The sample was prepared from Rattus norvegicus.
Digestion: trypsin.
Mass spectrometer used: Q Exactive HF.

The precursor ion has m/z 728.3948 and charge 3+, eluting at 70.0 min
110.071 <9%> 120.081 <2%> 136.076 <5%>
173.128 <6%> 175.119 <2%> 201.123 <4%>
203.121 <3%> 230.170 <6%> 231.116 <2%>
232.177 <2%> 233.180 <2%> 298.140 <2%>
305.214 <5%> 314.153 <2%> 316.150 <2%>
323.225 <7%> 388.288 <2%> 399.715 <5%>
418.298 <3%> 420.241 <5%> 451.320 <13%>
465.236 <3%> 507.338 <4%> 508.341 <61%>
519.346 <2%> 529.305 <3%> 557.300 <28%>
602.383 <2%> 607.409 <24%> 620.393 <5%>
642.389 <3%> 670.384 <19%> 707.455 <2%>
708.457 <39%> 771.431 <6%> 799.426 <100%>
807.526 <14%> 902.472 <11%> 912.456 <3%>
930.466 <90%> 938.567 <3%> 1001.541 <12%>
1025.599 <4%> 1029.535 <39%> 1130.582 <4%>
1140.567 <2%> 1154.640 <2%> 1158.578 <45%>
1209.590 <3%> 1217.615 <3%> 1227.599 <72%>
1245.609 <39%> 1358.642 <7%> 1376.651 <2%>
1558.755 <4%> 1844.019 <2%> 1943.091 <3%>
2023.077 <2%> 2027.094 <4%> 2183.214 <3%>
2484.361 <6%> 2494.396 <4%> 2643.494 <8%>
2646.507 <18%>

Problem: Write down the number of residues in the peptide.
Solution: Residue count: 14.

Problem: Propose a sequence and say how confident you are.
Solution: {"(tmtpro)-DHIEMVESMVTVGK(tmtpro)": "confident, 99%"}

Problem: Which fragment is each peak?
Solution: 799.426 is b4, 930.466 is b5, 1227.599 is b8-18, 508.341 is y2, 1158.578 is b7, 1245.609 is b8, 708.457 is y4, 1029.535 is b6, 557.300 is b2, 607.409 is y3, 670.384 is b3, 807.526 is y5, 451.320 is y1, 1001.541 is a6, 902.472 is a5, 110.071 is immonium H, 1358.642 is b9-18, 771.431 is a4, 173.128 is int(VT-28), 305.214 is cleaved tag, 420.241 is b1, 201.123 is int(VT), 1130.582 is a7, 1025.599 is y7, 1558.755 is b11-18, 529.305 is a2, 912.456 is b5-18, 1217.615 is a8, 642.389 is a3, 203.121 is int(MV-28), 938.567 is y6, 231.116 is int(MV), 1376.651 is b9, 1154.640 is y8, 1140.567 is b7-18, 316.150 is int(VES), 298.140 is int(VES-18)

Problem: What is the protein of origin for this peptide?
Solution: Adenosine 5'-monophosphoramidase HINT3 (Hint3, Q8K3P7), residues 95 to 108.

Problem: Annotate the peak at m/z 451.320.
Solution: The identity of the m/z 451.320 peak is y1: the last residue (K), charge 1+.